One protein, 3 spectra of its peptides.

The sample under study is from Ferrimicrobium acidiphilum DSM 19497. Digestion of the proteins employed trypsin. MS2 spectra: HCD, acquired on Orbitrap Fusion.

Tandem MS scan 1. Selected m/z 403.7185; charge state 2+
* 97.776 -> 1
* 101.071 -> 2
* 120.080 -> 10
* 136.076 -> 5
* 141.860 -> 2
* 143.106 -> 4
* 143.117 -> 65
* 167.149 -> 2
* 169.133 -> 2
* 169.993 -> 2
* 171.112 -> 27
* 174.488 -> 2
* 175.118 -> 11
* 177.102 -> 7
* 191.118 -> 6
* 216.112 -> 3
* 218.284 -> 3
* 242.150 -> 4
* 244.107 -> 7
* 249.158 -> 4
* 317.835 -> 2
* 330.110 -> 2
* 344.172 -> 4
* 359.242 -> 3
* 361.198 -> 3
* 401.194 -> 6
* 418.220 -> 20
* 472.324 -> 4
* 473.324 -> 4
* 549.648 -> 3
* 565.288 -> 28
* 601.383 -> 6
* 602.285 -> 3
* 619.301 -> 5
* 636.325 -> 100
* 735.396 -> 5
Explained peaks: y1 (175.118) | y2 (361.198) | y3 (418.220) | y4 (565.288) | y5 (636.325) | y6 (735.396) | b2 (171.112) | b3 (242.150) | y2-NH3 (344.172) | y3-NH3 (401.194) | y5-NH3 (619.301) | a2 (143.117) | int. GW-CO (216.112) | int. GW (244.107) | immonium F (120.080)
Proposed peptide: AVAFGWR (99%)

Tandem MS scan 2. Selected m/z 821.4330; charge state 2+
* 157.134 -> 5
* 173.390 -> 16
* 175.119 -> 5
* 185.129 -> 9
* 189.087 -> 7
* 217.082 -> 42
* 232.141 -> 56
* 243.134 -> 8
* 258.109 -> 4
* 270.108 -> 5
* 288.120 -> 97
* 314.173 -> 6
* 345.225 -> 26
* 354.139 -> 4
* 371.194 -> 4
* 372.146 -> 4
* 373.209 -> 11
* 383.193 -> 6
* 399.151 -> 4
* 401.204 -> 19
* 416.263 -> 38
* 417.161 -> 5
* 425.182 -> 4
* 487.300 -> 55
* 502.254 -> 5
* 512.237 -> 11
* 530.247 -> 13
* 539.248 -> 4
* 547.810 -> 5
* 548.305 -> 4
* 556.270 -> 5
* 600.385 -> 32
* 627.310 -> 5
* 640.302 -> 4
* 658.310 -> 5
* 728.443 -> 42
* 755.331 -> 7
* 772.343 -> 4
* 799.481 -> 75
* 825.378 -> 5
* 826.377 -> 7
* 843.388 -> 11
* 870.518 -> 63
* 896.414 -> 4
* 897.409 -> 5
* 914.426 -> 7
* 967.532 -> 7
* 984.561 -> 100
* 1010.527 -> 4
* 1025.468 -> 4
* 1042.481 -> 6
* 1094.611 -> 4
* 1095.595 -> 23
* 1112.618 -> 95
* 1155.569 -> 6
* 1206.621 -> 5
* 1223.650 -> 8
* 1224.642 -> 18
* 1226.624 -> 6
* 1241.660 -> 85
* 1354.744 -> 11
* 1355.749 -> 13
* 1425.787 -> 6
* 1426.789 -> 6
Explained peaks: y1 (175.119) | y2 (232.141) | y3 (345.225) | y4 (416.263) | y5 (487.300) | y6 (600.385) | y7 (728.443) | y8 (799.481) | y9 (870.518) | y10 (984.561) | y11 (1112.618) | y12 (1241.660) | y13 (1354.744) | y14 (1425.787) | b2 (217.082) | b3 (288.120) | b4 (401.204) | b5 (530.247) | b6 (658.310) | b7 (772.343) | b8 (843.388) | b9 (914.426) | b10 (1042.481) | b11 (1155.569) | y10-NH3 (967.532) | y11-NH3 (1095.595) | y11-NH3++ (548.305) | y12-H2O (1223.650) | y12-NH3 (1224.642) | b3-H2O (270.108) | b4-H2O (383.193) | b5-H2O (512.237) | b6-H2O (640.302) | b8-H2O (825.378) | b9-H2O (896.414) | a2 (189.087) | a4 (373.209) | a5 (502.254) | int. AL-CO (157.134) | int. AL (185.129) | int. LE (243.134) | int. EQ (258.109) | int. EAL (314.173) | int. LEQ (371.194) | y13 isotope (1355.749) | y14 isotope (1426.789)
Proposed peptide: SEALEQNAAQIAAIGR (99%)

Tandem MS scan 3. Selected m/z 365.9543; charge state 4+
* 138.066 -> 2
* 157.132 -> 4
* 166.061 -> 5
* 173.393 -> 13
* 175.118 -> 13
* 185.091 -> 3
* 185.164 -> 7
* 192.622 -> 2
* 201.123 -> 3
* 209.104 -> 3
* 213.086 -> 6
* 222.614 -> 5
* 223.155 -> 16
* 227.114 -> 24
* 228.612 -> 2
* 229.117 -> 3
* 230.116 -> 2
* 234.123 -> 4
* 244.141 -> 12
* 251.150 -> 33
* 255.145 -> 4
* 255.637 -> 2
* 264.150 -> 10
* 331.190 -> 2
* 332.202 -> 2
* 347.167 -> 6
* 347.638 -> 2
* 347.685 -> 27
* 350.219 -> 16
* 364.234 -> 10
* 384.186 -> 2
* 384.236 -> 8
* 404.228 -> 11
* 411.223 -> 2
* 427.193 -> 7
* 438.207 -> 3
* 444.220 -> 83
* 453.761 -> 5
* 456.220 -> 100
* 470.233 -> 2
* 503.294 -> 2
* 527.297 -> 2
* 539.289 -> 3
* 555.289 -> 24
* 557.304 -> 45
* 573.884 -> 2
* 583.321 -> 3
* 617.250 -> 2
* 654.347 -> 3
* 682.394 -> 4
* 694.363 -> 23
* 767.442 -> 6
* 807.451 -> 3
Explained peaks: y1 (175.118) | y3 (347.167) | y4 (444.220) | y4++ (222.614) | y5 (557.304) | y6 (694.363) | y6++ (347.685) | y7 (807.451) | y7++ (404.228) | y8++ (453.761) | y9++ (503.294) | b2 (244.141) | b4 (456.220) | b4++ (228.612) | b5 (555.289) | b7 (767.442) | y4-NH3 (427.193) | y5-H2O (539.289) | b2-NH3 (227.114) | b4-H2O (438.207) | a5 (527.297) | int. PD-CO (185.091) | int. PD (213.086) | int. IH-CO (223.155) | int. IH (251.150) | int. VIH (350.219) | int. IHL (364.234) | int. PDVV (411.223)
Proposed peptide: SRPDVVIHLPGDR (99%)

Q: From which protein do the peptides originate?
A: DNA recombination protein RmuC (rmuC, A0A0D8FXR2).

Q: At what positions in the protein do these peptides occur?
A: SRPDVVIHLPGDR (215-227), AVAFGWR (329-335), SEALEQNAAQIAAIGR (336-351).

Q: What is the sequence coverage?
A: 36 of 428 residues covered (8%).